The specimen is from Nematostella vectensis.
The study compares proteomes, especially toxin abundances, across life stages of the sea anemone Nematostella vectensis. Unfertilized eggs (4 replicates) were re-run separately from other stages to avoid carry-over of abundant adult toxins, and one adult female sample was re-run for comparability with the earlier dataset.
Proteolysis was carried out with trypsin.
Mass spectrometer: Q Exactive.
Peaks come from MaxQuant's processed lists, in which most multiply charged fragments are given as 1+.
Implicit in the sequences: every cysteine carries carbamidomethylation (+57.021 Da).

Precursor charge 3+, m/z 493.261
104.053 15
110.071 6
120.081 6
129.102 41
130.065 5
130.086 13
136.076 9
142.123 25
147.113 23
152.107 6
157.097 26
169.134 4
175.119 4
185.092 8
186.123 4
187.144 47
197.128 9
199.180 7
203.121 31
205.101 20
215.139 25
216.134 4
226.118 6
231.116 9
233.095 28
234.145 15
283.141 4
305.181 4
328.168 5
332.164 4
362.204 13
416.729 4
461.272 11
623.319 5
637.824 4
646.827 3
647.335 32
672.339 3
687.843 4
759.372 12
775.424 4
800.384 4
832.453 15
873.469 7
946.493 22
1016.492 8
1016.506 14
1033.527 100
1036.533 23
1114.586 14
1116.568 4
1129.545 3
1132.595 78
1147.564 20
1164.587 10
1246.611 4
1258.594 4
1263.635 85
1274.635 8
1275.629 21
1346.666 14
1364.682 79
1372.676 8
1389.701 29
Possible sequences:
1. ITMVSNGKGEVGASK | almost certain
Modified residues: none
Chemical formula: C61H108N18O22S
Theoretical neutral mass: 1476.7606 Da
Share of listed intensity explained: 76%
Backbone bonds with an ion: 13 of 14
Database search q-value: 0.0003
Protein match: Band 7 domain-containing protein (NEMVEDRAFT_v1g160746, A7RMZ4)
Location: 380-394
Taxon: Nematostella vectensis
Neutral mass: 1476.761 Da
Residues whose order the peaks leave open: G9-E10
Peak labels: {"147.113": "y(1)", "234.145": "y(2)", "305.181": "y(3)", "362.204": "y(4)", "461.272": "y(5)", "647.335": "y(7)", "775.424": "y(8)", "832.453": "y(9)", "416.729": "y(9)++", "946.493": "y(10)", "1033.527": "y(11)", "1132.595": "y(12)", "1263.635": "y(13)", "1364.682": "y(14)", "215.139": "b(2)", "1116.568": "b(11)", "129.102": "y(1)-H2O", "130.086": "y(1)-NH3", "216.134": "y(2)-H2O", "1016.506": "y(11)-NH3", "1114.586": "y(12)-H2O", "1246.611": "y(13)-NH3", "623.319": "y(13)-H2O++", "1346.666": "y(14)-H2O", "197.128": "b(2)-H2O", "328.168": "b(3)-H2O", "187.144": "a(2)", "157.097": "int VG", "186.123": "int GK", "203.121": "int MV-CO", "205.101": "int TM-CO", "231.116": "int MV", "233.095": "int TM", "332.164": "int TMV", "104.053": "immonium M"}